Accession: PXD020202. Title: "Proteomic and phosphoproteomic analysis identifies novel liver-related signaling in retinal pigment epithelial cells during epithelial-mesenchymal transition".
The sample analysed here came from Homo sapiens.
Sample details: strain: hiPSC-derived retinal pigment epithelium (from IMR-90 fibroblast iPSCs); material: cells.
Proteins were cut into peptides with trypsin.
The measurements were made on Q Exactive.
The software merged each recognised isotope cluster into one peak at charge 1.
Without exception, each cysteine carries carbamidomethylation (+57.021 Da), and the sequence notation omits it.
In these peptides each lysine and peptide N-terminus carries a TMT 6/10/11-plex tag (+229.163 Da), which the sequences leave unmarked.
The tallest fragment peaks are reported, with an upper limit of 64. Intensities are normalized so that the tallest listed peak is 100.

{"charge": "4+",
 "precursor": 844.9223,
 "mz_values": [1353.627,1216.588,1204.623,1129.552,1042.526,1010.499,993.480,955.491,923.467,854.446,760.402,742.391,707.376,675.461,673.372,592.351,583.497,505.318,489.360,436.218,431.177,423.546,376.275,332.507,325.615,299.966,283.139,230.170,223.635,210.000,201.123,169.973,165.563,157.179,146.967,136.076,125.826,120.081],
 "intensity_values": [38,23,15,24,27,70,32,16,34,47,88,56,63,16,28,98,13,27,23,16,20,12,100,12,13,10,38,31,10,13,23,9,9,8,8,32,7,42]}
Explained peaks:
m/z 120.08: imm. F
m/z 136.08: imm. Y
m/z 201.12: internal SL
m/z 230.17: intact tag
m/z 283.14: internal PGQ
m/z 376.28: y1+
m/z 431.18: internal SLDD
m/z 505.32: y2+
m/z 592.35: y3+
m/z 673.37: b4+
m/z 707.38: y4+
m/z 742.39: b5-H2O+
m/z 760.40: b5+
m/z 854.45: y5+
m/z 923.47: b6+
m/z 955.49: y6+
m/z 993.48: b7-NH3+
m/z 1010.50: b7+
m/z 1042.53: y7+
m/z 1129.55: y8+
m/z 1216.59: y9+
m/z 1353.63: b10+
Proposed sequence: ISENSYSLDDLEIGPGQLSSSTFDSEK - 0.99
Modifications: only the fixed ones | Calculated mass: 3375.6611 Da | Mass error: -0.3 ppm | Cleavages seen: 14 of 26 | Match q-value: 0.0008 | Source protein: LIM domain and actin-binding protein 1 (LIMA1, Q9UHB6) | Position in protein: 224-250 | Precursor neutral mass: 3375.660 Da